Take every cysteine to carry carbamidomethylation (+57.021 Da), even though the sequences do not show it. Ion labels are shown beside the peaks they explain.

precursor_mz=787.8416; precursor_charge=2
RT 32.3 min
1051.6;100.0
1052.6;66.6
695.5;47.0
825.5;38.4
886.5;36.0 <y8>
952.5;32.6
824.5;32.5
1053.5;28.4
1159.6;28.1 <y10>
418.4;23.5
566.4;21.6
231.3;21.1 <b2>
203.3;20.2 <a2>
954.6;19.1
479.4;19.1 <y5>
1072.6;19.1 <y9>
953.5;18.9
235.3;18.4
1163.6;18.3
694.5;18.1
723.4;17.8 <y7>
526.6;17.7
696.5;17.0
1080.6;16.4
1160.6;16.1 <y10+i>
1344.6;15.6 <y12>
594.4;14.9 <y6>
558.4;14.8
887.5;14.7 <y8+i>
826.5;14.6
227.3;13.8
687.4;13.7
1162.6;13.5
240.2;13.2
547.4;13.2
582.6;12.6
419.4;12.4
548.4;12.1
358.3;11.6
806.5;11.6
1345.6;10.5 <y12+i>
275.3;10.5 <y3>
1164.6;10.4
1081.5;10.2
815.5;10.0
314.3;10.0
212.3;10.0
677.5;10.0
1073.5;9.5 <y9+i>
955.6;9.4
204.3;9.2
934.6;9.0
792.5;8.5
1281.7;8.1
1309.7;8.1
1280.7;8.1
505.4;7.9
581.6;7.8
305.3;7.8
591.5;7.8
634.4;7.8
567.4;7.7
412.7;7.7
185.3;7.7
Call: TEGQSWYEDGFAGK, probability 0.90
Chemical formula: C70H95N17O25
Theoretical neutral mass: 1573.6685 Da
Explained intensity: 22%
Bonds covered: 8 of 13
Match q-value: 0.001
Neutral mass: 1573.669 Da

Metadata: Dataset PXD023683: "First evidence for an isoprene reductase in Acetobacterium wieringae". Sample conditions: organism: enrichment culture (Acetobacterium wieringae and Comamonas sp.); material: cells; medium: H2/bicarbonate minimal medium; treatment: isoprene; time: 10 days. Protein digestion was performed with trypsin. Precursors were fragmented using HCD; instrument: Orbitrap Fusion Lumos. Fragment masses are of low resolution, good to about 0.5 m/z.